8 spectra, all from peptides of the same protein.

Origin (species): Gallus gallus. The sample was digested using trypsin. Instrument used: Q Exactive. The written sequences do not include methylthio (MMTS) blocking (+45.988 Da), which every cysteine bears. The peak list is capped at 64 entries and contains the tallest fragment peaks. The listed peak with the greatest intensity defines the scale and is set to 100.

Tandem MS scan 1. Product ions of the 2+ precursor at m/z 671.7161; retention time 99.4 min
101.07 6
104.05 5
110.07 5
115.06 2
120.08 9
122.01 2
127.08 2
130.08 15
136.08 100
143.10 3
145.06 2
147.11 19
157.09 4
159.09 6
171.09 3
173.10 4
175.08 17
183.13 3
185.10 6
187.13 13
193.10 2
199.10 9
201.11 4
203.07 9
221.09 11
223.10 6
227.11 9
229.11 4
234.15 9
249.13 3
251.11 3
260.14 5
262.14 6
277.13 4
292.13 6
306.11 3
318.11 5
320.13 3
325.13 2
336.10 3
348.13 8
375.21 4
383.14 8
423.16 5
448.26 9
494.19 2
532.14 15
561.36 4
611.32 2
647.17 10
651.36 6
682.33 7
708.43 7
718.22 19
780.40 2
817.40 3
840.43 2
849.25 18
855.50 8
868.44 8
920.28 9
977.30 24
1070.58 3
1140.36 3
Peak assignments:
m/z 147.11: y1
m/z 234.15: y2
m/z 383.14: y3
m/z 532.14: y4
m/z 647.17: y5
m/z 849.25: y7
m/z 920.28: y8
m/z 977.30: y9
m/z 1140.36: y10
m/z 494.19: b5
m/z 193.10: YG-CO internal
m/z 221.09: YG internal
m/z 292.13: YGA internal
m/z 318.11: MAD internal
m/z 104.05: immonium M
m/z 136.08: immonium Y
Ranking:
1) DSYGAMADCCSK [99%]

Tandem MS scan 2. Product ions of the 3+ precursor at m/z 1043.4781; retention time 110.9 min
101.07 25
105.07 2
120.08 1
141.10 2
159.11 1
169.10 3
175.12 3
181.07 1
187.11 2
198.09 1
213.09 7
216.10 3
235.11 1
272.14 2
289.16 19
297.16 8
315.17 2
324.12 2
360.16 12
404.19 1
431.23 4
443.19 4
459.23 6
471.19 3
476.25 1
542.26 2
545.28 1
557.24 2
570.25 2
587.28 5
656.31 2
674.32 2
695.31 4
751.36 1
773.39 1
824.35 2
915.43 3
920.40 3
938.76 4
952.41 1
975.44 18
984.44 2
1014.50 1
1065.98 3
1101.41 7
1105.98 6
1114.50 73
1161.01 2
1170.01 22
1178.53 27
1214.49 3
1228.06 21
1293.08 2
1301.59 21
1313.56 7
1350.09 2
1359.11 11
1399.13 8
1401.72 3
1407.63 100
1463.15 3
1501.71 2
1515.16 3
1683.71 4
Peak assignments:
m/z 175.12: y1
m/z 289.16: y2
m/z 404.19: y3
m/z 695.31: y5
m/z 824.35: y6
m/z 952.41: y7
m/z 1101.41: y8
m/z 1214.49: y9
m/z 1313.56: y10
m/z 1683.71: y14
m/z 920.40: y15++
m/z 984.44: y16++
m/z 1065.98: y17++
m/z 1114.50: y18++
m/z 1178.53: y19++
m/z 1228.06: y20++
m/z 1301.59: y21++
m/z 1359.11: y22++
m/z 1407.63: y23++
m/z 938.76: y23+++
m/z 187.11: b2
m/z 315.17: b3
m/z 674.32: b6
m/z 773.39: b7
m/z 272.14: y2-NH3
m/z 975.44: y16-H2O++
m/z 1105.98: y18-NH3++
m/z 1170.01: y19-NH3++
m/z 1293.08: y21-NH3++
m/z 1350.09: y22-H2O++
m/z 1399.13: y23-NH3++
m/z 1463.15: y24-NH3++
m/z 169.10: b2-H2O
m/z 297.16: b3-H2O
m/z 656.31: b6-H2O
m/z 159.11: a2
m/z 198.09: SQ-H2O internal
m/z 213.09: PD internal
m/z 216.10: SQ internal
m/z 360.16: PDF internal
m/z 459.23: PDFV internal
m/z 545.28: PYQR internal
m/z 587.28: PDFVQ internal
m/z 101.07: immonium Q
m/z 120.08: immonium F
Ranking:
1) VSQPDFVQPYQRPASDVICQEYQDNR [99%]

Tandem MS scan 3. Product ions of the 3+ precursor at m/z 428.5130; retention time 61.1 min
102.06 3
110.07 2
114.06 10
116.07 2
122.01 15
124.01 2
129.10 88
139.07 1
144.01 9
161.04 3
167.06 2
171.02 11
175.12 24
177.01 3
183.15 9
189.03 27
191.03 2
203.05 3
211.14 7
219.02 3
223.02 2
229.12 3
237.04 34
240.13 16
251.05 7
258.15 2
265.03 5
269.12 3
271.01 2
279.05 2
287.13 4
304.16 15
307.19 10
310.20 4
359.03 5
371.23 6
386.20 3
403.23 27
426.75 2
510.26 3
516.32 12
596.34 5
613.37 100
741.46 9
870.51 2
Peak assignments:
m/z 175.12: y1
m/z 304.16: y2
m/z 403.23: y3
m/z 516.32: y4
m/z 613.37: y5
m/z 307.19: y5++
m/z 741.46: y6
m/z 371.23: y6++
m/z 870.51: y7
m/z 510.26: y8++
m/z 265.03: b2
m/z 287.13: y2-NH3
m/z 386.20: y3-NH3
m/z 596.34: y5-NH3
m/z 426.75: y7-H2O++
m/z 237.04: a2
m/z 183.15: PI-CO internal
m/z 211.14: PI internal
m/z 229.12: VE internal
m/z 240.13: EK-H2O internal
m/z 251.05: CE-CO internal
m/z 258.15: EK internal
m/z 279.05: CE internal
m/z 102.06: immonium E
Ranking:
1) DCCEKPIVER [99%]

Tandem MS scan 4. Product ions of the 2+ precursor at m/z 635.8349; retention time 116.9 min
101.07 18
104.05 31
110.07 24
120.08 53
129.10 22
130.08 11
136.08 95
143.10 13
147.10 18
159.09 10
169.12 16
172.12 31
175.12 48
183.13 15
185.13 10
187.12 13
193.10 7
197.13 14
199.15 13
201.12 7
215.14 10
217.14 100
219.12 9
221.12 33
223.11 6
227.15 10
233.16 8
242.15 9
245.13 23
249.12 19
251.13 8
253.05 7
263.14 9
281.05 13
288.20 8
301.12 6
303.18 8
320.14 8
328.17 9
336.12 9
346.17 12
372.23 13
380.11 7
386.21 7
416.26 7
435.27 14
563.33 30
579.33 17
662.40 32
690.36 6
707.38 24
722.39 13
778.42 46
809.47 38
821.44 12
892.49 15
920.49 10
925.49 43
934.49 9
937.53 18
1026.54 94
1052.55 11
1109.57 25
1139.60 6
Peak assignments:
m/z 175.12: y1
m/z 303.18: y2
m/z 416.26: y3
m/z 579.33: y4
m/z 707.38: y5
m/z 778.42: y6
m/z 925.49: y7
m/z 1026.54: y8
m/z 245.13: b2
m/z 690.36: y5-NH3
m/z 328.17: b3-H2O
m/z 217.14: a2
m/z 197.13: IT-H2O internal
m/z 215.14: IT internal
m/z 242.15: LQ internal
m/z 249.12: TF internal
m/z 101.07: immonium Q
m/z 104.05: immonium M
m/z 120.08: immonium F
m/z 136.08: immonium Y
Ranking:
1) MITFAQYLQR [99%]
Looks chimeric with: YGDQFVQFLR, 2+, precursor 636.82. Ions: y2 288.20, b3 336.12, y3 435.27, y4 563.33, y5 662.40, y6 809.47, y7 937.53, y8 1052.55, y9 1109.57

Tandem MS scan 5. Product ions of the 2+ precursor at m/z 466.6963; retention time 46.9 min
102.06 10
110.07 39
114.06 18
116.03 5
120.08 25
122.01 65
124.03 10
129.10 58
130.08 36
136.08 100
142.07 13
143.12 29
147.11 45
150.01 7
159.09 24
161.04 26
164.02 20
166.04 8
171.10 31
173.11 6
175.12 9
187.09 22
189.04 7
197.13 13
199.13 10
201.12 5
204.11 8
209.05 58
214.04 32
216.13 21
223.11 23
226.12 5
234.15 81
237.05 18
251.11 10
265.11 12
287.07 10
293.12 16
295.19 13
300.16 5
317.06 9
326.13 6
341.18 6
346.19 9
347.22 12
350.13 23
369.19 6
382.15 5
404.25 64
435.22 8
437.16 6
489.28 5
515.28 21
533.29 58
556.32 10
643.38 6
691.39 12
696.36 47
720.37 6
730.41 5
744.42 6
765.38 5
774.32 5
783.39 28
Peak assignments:
m/z 234.15: y2
m/z 404.25: y4
m/z 533.29: y5
m/z 696.36: y6
m/z 783.39: y7
m/z 515.28: y5-H2O
m/z 765.38: y7-H2O
m/z 122.01: a1
m/z 300.16: EGL internal
m/z 350.13: YEG internal
m/z 102.06: immonium E
m/z 136.08: immonium Y
Ranking:
1) CSYEGLSK [99%]

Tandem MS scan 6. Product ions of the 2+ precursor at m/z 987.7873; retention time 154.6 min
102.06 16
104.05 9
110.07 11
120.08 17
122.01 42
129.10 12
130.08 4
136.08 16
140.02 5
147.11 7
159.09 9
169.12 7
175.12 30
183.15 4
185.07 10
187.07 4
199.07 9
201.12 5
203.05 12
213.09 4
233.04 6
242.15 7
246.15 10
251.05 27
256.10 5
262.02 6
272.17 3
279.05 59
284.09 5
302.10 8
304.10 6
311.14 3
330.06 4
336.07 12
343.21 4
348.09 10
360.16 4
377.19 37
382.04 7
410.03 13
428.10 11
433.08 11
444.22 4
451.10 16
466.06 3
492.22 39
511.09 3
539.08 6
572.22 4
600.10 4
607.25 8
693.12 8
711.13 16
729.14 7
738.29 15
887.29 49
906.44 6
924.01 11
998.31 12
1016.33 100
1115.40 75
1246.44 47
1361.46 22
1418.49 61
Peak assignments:
m/z 175.12: y1
m/z 377.19: y3
m/z 492.22: y4
m/z 607.25: y5
m/z 738.29: y6
m/z 887.29: y7
m/z 1016.33: y8
m/z 1115.40: y9
m/z 1246.44: y10
m/z 1361.46: y11
m/z 1418.49: y12
m/z 279.05: b2
m/z 729.14: b6
m/z 998.31: y8-H2O
m/z 410.03: b3-H2O
m/z 539.08: b4-H2O
m/z 711.13: b6-H2O
m/z 102.06: a1
m/z 251.05: a2
m/z 187.07: EG internal
m/z 284.09: EGD-H2O internal
m/z 302.10: EGD internal
m/z 304.10: GDM internal
m/z 336.07: CEG internal
m/z 451.10: CEGD internal
m/z 104.05: immonium M
Ranking:
1) ECCEGDMVECMDDMAR [99%]

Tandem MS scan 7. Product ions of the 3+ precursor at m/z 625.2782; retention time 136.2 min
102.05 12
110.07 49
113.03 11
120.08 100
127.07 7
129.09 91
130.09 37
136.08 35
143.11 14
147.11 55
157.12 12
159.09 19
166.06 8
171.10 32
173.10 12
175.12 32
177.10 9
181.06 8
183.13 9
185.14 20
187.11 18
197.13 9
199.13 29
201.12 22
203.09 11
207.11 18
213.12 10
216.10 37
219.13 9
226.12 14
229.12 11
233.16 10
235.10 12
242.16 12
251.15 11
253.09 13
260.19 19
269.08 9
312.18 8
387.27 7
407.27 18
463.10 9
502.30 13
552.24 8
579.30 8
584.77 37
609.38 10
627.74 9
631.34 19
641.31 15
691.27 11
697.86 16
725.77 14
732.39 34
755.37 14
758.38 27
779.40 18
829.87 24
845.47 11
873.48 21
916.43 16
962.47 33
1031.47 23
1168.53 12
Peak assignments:
m/z 147.11: y1
m/z 407.27: y3
m/z 779.40: y7
m/z 1031.47: y9
m/z 1168.53: y10
m/z 584.77: y10++
m/z 641.31: y11++
m/z 697.86: y12++
m/z 755.37: y13++
m/z 829.87: y14++
m/z 216.10: b2
m/z 130.09: y1-NH3
m/z 463.10: b4-NH3
m/z 725.77: b13-NH3++
m/z 102.05: immonium E
m/z 110.07: immonium H
m/z 120.08: immonium F
Ranking:
1) TNCDLLHDHGEADFLK [99%]

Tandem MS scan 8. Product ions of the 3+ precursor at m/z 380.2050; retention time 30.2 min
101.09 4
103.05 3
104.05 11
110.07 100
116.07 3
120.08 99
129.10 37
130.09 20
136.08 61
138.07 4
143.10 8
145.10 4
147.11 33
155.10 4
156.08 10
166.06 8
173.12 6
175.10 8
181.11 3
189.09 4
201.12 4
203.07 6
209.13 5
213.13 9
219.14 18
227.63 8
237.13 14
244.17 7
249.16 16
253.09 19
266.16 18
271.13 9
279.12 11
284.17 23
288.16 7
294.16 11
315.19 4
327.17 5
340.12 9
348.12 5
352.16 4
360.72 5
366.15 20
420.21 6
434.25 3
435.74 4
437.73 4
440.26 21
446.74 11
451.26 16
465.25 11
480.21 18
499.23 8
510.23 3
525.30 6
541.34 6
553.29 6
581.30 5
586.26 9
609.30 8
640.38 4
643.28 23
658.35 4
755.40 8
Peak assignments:
m/z 147.11: y1
m/z 284.17: y2
m/z 440.26: y4
m/z 640.38: y6
m/z 755.40: y7
m/z 446.74: y8++
m/z 499.23: b4
m/z 586.26: b5
m/z 129.10: y1-H2O
m/z 130.09: y1-NH3
m/z 266.16: y2-H2O
m/z 437.73: y8-H2O++
m/z 237.13: VH internal
m/z 253.09: HD internal
m/z 294.16: GVH internal
m/z 340.12: HDS internal
m/z 352.16: VHD internal
m/z 110.07: immonium H
m/z 120.08: immonium F
Ranking:
1) FVHDSIGVHK [99%]

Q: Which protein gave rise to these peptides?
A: Albumin (ALB, P19121).

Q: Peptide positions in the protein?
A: MITFAQYLQR (51-60), CSYEGLSK (61-68), DSYGAMADCCSK (109-120), VSQPDFVQPYQRPASDVICQEYQDNR (134-159), FVHDSIGVHK (262-271), ECCEGDMVECMDDMAR (272-287), DCCEKPIVER (305-314), TNCDLLHDHGEADFLK (418-433).

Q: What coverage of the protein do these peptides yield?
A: 108 of 615 amino acid residues (18%).